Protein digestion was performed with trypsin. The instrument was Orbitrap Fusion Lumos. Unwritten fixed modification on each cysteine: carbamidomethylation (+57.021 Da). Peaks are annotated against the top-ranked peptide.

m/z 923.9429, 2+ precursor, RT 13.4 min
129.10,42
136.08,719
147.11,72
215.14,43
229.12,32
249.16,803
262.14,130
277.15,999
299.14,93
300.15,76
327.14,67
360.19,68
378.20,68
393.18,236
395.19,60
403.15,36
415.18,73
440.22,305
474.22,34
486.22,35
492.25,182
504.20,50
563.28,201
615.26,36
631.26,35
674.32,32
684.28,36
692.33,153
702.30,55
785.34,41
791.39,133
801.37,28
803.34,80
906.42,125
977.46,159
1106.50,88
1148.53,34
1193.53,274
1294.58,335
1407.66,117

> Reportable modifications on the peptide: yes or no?
No reportable modification.

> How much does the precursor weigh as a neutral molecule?
Neutral mass = 2 × (m/z − 1.00728) = 1845.871 Da.

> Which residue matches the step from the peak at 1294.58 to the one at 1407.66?
The step is 113.08; leucine or isoleucine (L/I) has residue mass 113.08 and matches it.

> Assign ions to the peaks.
mz,ion
129.10,y1-H2O
136.08,imm Y
147.11,y1
215.14,internal-LT
229.12,internal-VE
249.16,a2
262.14,y2
277.15,b2
299.14,internal-YY-CO
300.15,internal-VEA
327.14,internal-YY
360.19,internal-YLT-H2O
378.20,internal-YLT
393.18,y3
403.15,internal-SEAD
415.18,internal-EADV
440.22,b3
492.25,y4
563.28,y5
674.32,y6-H2O
692.33,y6
791.39,y7
906.42,y8
977.46,y9
1106.50,y10
1193.53,y11
1294.58,y12
1407.66,y13

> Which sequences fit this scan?
* LYYLTSEADVEAVMDK | 99%

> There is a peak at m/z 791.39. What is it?
At m/z 791.39 the ion is y7, which denotes the last 7 residues (VEAVMDK), charge 1+.

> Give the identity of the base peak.
m/z 277.15 = b2; the first 2 residues (LY), charge 1+.

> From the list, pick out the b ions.
b2 and b3.